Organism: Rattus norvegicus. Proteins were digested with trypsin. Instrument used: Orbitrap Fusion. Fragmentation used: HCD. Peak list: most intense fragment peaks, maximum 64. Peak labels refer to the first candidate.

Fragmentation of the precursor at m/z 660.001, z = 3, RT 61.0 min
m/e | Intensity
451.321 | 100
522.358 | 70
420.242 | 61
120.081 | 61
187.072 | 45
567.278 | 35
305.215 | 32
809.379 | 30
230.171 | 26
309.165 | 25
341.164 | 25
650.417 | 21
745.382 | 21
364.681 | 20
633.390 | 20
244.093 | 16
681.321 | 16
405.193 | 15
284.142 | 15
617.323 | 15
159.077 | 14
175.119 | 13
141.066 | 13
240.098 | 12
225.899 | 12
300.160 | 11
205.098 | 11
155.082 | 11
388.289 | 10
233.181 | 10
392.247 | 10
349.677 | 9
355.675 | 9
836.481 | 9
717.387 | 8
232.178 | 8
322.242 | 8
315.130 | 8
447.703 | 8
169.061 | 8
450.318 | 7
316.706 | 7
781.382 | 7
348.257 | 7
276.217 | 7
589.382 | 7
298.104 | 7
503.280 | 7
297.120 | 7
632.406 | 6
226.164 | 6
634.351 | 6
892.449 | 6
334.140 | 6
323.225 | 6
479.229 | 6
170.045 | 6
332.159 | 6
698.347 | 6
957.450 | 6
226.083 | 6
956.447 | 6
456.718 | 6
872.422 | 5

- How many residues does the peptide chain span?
  It contains 12 residues.

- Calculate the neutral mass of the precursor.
  That works out to 1976.981 Da: (m/z − 1.00728) × 3.

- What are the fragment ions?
  451.321: y1
226.164: y1^2
522.358: y2
650.417: y3
836.481: y5
420.242: b1
567.278: b2
681.321: b3
809.379: b4
956.447: b5
632.406: y3-H2O
633.390: y3-NH3
503.280: b2-CH4SO
617.323: b3-CH4SO
745.382: b4-CH4SO
892.449: b5-CH4SO
392.247: a1
781.382: a4
159.077: internal-GE-CO
169.061: internal-GE-H2O
187.072: internal-GE
205.098: internal-FG
226.083: internal-GEG-H2O
244.093: internal-GEG
297.120: internal-GEQ-H2O
315.130: internal-GEQ
334.140: internal-FGE
120.081: F immonium
305.215: cleaved tag
957.450: b5+i

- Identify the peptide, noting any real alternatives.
  (tmtpro)-DM(ox)NQFGEGEQAK(tmtpro), very strong

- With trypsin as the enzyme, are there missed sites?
  Zero missed sites.